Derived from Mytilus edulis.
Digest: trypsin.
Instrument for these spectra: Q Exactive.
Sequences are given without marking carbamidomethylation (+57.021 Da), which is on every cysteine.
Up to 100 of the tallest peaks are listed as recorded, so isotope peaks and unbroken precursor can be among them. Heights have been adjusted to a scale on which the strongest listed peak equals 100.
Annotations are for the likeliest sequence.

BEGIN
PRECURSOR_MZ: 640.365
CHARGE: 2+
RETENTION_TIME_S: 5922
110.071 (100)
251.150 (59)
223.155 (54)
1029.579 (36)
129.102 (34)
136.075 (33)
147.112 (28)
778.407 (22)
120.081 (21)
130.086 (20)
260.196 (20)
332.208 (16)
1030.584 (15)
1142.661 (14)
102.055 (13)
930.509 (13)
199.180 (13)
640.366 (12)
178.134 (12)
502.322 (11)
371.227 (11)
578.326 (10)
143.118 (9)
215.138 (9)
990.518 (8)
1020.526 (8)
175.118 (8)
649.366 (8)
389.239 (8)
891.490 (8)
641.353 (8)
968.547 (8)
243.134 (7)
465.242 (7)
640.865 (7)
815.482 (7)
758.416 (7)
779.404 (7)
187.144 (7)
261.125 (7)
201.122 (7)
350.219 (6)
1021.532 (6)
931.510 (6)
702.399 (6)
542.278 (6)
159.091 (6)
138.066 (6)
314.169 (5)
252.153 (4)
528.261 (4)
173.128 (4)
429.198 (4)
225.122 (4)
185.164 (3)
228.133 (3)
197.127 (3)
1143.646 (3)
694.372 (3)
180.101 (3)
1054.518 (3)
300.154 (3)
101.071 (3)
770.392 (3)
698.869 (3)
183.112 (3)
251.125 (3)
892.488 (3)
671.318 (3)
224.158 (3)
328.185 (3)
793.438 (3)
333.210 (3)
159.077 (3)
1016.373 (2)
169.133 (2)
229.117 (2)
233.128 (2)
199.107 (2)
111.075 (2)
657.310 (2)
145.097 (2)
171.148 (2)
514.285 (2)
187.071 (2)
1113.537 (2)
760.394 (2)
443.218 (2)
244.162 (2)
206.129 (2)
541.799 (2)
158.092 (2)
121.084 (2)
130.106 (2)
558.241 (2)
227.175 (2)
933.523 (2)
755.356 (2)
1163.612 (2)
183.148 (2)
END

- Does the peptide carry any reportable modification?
  No, there is none to report.

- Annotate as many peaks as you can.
  - y(1), 147.11
- y(2), 260.20
- y(3), 389.24
- y(4), 502.32
- y(6), 702.40
- y(7), 815.48
- y(8), 930.51
- y(9), 1029.58
- y(10), 1142.66
- b(2), 251.15
- b(3), 350.22
- b(4), 465.24
- b(5), 578.33
- b(6), 649.37
- b(7), 778.41
- b(8), 891.49
- b(9), 1020.53
- y(1)-H2O, 129.10
- y(1)-NH3, 130.09
- y(3)-H2O, 371.23
- b(3)-H2O, 332.21
- b(7)-H2O, 760.39
- a(2), 223.16
- parent++, 640.37
- int(DL-CO), 201.12
- int(EL-CO), 215.14
- int(EL-H2O), 225.12
- int(DL), 229.12
- int(EL), 243.13
- int(DLA), 300.15
- int(LAE), 314.17
- int(LVD), 328.19
- int(DLAE), 429.20
- imm E, 102.06
- imm H, 110.07
- imm H isotope, 111.08
- y(1)-H2O isotope, 130.11
- a(2) isotope, 224.16
- b(2) isotope, 252.15
- b(3)-H2O isotope, 333.21
- parent++ isotope, 640.87
- b(7) isotope, 779.40
- b(8) isotope, 892.49
- y(8) isotope, 931.51
- b(9) isotope, 1021.53
- y(9) isotope, 1030.58

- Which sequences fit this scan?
  HLVDLAELELK, 99%

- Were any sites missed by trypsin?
  None.